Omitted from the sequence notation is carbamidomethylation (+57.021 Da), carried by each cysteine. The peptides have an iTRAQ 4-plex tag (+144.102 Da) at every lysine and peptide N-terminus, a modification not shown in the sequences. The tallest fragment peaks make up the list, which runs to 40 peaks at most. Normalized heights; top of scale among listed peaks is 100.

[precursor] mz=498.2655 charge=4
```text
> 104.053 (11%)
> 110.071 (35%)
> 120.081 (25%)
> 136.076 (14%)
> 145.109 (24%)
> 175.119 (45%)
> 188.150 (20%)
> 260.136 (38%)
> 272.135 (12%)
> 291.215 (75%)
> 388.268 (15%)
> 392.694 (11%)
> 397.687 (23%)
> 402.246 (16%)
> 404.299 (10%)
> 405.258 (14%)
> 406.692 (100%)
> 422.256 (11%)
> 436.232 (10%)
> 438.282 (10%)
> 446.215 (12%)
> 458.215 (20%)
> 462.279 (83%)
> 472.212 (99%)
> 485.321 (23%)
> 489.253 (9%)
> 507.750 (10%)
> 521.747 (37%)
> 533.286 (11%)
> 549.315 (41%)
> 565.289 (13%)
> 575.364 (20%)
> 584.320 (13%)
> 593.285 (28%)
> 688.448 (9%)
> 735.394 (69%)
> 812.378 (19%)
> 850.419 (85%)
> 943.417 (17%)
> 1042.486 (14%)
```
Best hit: QHSNSNMVIM(ox)LIGNK
Confidence in the match: almost certain
Formula: C78[13C]6H144N24[15N]2O25S2
Calculated monoisotopic mass: 1989.0379 Da
Mass error: -2.5 ppm
Share of listed intensity explained: 58%
Bond coverage: 8 of 14
Stretches of unproven order: Q1-N6, I9-M10
Peak identities: {"y1": 291.215, "y2": 405.258, "y3": 462.279, "y4": 575.364, "y5": 688.448, "b6": 812.378, "b6^2+": 406.692, "b7": 943.417, "b7^2+": 472.212, "b8": 1042.486, "b8^2+": 521.747, "b14^2+": 850.419, "b6-H2O^2+": 397.687, "imm M": 104.053, "imm H": 110.071, "whole tag": 145.109}

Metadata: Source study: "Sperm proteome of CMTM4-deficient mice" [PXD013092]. This sample is of Mus musculus origin. Conditions of this sample: material: sperm; itraq mix: Cmtm4 knockout and wild type. The digesting enzyme was trypsin. Instrument = Q Exactive.